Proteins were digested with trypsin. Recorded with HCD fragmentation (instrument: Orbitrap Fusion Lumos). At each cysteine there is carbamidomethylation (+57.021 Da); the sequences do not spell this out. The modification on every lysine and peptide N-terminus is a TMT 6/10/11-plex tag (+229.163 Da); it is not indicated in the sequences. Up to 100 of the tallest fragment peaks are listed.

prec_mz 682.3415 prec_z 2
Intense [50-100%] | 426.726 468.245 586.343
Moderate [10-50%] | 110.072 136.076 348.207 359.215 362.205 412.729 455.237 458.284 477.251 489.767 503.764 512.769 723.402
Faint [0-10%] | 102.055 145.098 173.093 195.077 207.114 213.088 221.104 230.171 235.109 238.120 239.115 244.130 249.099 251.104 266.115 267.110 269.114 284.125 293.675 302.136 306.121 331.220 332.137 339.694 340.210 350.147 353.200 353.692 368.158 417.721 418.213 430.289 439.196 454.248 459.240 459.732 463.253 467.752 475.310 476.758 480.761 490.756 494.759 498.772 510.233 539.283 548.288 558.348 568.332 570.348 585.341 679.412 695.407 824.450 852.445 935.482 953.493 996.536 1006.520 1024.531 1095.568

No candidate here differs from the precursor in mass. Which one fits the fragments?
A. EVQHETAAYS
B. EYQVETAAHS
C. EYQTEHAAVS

Option A, EVQHETAAYS. Ion types: b and y; matched: 13 for A, 1 for B and 1 for C.

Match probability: 0.99
Interpreted peaks: 102.055 is Imm-E; 110.072 is Imm-H; 136.076 is Imm-Y; 145.098 is internal TA-CO; 173.093 is internal TA; 207.114 is internal AY-CO; 230.171 is intact tag; 235.109 is internal AY; 239.115 is internal HE-CO; 244.130 is internal TAA; 249.099 is internal HE-H2O; 251.104 is y2-H2O; 267.110 is internal HE; 269.114 is y2; 284.125 is internal ETA-H2O; 302.136 is internal ETA; 331.220 is a1; 350.147 is internal HET-H2O; 359.215 is b1; 368.158 is internal HET; 417.721 is b5-H2O++; 418.213 is b5-NH3++; 426.726 is b5++; 430.289 is a2; 439.196 is internal HETA; 458.284 is b2; 468.245 is b6-H2O++; 477.251 is b6++; 503.764 is b7-H2O++; 512.769 is b7++; 539.283 is b8-H2O++; 548.288 is b8++; 558.348 is a3; 568.332 is b3-H2O; 586.343 is b3; 695.407 is a4; 723.402 is b4; 824.450 is a5; 852.445 is b5; 935.482 is b6-H2O; 953.493 is b6; 996.536 is a7; 1006.520 is b7-H2O; 1024.531 is b7; 1095.568 is b8